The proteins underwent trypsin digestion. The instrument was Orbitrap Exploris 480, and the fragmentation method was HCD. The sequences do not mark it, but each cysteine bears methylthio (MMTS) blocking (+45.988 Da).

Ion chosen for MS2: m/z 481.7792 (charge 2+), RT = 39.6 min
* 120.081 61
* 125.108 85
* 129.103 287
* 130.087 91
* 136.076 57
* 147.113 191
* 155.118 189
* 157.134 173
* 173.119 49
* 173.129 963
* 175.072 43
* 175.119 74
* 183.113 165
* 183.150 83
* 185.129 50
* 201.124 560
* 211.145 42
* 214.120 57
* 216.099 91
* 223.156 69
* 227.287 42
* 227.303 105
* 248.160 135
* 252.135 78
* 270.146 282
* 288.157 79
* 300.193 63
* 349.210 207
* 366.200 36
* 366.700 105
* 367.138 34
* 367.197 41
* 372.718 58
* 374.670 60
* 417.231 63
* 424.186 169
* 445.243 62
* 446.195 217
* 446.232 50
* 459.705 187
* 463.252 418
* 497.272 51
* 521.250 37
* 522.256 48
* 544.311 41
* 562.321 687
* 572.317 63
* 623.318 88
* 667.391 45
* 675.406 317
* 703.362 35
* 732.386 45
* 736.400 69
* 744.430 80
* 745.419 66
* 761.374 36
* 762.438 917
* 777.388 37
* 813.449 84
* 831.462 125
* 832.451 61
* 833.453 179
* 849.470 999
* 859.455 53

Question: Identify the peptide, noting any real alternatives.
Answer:
- LSSLVNTTK, 99%

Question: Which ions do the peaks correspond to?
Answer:
  147.113 y1
  248.160 y2
  349.210 y3
  463.252 y4
  562.321 y5
  675.406 y6
  762.438 y7
  849.470 y8
  201.124 b2
  288.157 b3
  129.103 y1-H2O
  130.087 y1-NH3
  445.243 y4-H2O
  544.311 y5-H2O
  744.430 y7-H2O
  745.419 y7-NH3
  372.718 y7-H2O++
  831.462 y8-H2O
  832.451 y8-NH3
  183.113 b2-H2O
  270.146 b3-H2O
  173.129 a2
  175.072 SS internal
  214.120 VN internal
  216.099 NT internal
  300.193 SLV internal

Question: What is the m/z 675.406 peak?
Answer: The peak at m/z 675.406 is the ion y6, which here means the last 6 residues (LVNTTK), charge 1+.

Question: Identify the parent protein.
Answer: F7F22.4 (Q9SHN6), residues 548 to 556 (other genes whose proteins hold it: 3).

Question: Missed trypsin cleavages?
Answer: No site was missed.

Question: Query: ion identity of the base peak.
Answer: m/z 849.470 is identified as y8, representing the last 8 residues (SSLVNTTK), charge 1+.